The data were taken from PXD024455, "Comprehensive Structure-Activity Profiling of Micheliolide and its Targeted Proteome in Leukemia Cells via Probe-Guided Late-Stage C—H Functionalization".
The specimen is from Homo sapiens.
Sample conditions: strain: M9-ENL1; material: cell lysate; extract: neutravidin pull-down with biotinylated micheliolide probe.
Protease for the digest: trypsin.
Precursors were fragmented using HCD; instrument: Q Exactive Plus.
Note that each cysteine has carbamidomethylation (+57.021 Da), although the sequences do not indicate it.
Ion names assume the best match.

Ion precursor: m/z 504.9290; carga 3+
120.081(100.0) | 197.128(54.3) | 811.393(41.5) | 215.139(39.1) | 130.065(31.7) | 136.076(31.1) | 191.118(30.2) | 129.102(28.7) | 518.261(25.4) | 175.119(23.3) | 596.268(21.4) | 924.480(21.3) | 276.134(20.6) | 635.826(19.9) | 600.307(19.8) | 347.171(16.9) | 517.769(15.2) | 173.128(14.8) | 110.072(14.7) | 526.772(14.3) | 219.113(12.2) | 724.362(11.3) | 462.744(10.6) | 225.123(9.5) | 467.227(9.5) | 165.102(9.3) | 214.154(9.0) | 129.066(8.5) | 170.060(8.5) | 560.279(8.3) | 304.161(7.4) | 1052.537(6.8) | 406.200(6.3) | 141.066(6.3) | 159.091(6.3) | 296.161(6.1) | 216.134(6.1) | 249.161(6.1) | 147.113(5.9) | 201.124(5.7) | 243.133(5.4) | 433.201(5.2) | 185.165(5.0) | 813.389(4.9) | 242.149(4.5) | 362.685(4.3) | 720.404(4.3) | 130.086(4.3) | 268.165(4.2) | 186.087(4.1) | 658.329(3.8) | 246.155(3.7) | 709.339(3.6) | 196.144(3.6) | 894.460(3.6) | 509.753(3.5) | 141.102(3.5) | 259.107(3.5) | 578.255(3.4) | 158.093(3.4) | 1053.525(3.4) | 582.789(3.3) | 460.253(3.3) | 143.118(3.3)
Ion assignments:
| m/z | ion |
|---|---|
| 120.081 | Imm-F |
| 811.393 | y6 |
| 215.139 | a2 |
| 136.076 | Imm-Y |
| 191.118 | int. AF-CO |
| 518.261 | y8-NH3++ |
| 175.119 | y1 |
| 596.268 | y4 |
| 924.480 | y7 |
| 276.134 | int. FQ |
| 635.826 | y10++ |
| 600.307 | y9++ |
| 347.171 | int. AFQ |
| 517.769 | y8-H2O++ |
| 173.128 | int. IS-CO |
| 526.772 | y8++ |
| 219.113 | int. AF |
| 724.362 | y5 |
| 462.744 | y7++ |
| 225.123 | b2-H2O |
| 467.227 | y3 |
| 214.154 | int. QI-CO |
| 304.161 | y2 |
| 1052.537 | y8 |
| 406.200 | y6++ |
| 296.161 | b3-H2O |
| 216.134 | int. SK |
| 201.124 | int. IS |
| 243.133 | b2 |
| 242.149 | int. QI |
| 362.685 | y5++ |
| 578.255 | y4-H2O |
| 158.093 | y1-NH3 |
| 460.253 | int. LAFQ |
Interpretation: ELAFQISKEYER - 0.99
Mass error: +2.1 ppm
Explained intensity: 69%
Bond coverage: 10 of 11
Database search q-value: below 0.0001
Neutral mass: 1511.765 Da
Residues whose order the peaks leave open: E1-L2